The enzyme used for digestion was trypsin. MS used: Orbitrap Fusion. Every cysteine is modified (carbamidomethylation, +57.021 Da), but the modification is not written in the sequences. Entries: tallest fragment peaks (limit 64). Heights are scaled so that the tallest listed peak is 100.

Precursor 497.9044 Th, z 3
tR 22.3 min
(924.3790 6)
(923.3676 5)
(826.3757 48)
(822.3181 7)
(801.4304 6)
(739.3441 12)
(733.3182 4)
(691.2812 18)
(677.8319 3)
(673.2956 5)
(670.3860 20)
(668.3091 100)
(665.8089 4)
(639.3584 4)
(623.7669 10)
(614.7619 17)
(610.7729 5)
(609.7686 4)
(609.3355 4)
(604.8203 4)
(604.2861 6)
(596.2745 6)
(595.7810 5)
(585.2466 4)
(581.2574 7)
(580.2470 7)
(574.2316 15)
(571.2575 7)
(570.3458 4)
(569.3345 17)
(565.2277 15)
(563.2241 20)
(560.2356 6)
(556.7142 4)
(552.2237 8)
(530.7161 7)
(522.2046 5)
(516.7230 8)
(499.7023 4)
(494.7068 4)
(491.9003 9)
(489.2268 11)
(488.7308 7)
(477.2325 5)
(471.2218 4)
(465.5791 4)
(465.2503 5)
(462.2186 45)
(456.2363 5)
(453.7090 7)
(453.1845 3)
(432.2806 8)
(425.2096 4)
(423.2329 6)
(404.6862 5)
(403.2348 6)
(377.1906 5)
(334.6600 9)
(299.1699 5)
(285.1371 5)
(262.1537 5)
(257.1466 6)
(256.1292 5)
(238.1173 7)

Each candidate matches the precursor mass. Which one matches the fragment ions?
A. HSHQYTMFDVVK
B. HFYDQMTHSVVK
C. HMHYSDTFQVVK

(B)

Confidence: confident
Identified fragments:
  285.1371 b2
  423.2329 int(HSVV)
  425.2096 int(THSV)
  432.2806 y4
  453.1845 b7-H2O 2+
  456.2363 y8-H2O 2+
  465.2503 y8 2+
  491.9003 p-H2O 3+
  522.2046 b8-NH3 2+
  530.7161 b8 2+
  563.2241 b4
  565.2277 b9-H2O 2+
  569.3345 y5
  574.2316 b9 2+
  595.7810 y10-NH3 2+
  604.2861 y10 2+
  614.7619 b10-H2O 2+
  623.7669 b10 2+
  670.3860 y6
  673.2956 b11 2+
  677.8319 y11 2+
  691.2812 b5
  801.4304 y7
  822.3181 b6
  923.3676 b7
  924.3790 b7 isotope